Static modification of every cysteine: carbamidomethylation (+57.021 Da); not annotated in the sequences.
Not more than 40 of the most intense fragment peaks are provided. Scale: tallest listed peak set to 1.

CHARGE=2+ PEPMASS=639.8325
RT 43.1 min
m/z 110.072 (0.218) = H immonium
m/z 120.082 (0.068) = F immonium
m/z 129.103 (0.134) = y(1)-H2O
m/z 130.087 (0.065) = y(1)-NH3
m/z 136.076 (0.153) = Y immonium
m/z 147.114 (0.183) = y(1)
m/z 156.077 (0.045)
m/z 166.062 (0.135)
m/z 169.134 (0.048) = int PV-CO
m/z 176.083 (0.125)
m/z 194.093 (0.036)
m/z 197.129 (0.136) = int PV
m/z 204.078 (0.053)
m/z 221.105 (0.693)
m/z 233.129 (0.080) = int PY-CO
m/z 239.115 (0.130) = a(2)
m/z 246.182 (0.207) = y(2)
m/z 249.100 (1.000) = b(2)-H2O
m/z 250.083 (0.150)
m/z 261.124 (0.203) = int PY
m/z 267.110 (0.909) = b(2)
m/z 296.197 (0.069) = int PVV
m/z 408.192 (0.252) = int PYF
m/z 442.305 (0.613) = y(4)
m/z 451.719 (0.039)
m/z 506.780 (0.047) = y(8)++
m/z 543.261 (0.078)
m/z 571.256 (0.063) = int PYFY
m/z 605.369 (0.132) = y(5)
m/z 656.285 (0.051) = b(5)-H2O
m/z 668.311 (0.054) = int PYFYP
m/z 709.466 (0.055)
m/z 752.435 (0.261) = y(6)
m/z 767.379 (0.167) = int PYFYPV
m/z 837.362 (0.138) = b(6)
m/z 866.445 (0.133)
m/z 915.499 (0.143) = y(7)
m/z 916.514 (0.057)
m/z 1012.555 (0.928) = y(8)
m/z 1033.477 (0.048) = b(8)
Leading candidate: EHPYFYPVVK
Assignment confidence: 99%
Modifications: none
Formula: C64H87N13O15
Theoretical neutral mass: 1277.6445 Da
Mass error: +4.7 ppm
Intensity explained: 80%
Protein: Casein kinase II subunit alpha' (CSNK2A2, P19784)
Position in protein: 321-330
Species: Homo sapiens
Order taken from the database: E1-H2, P7-V8

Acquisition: Species: Homo sapiens. Fragmented by HCD.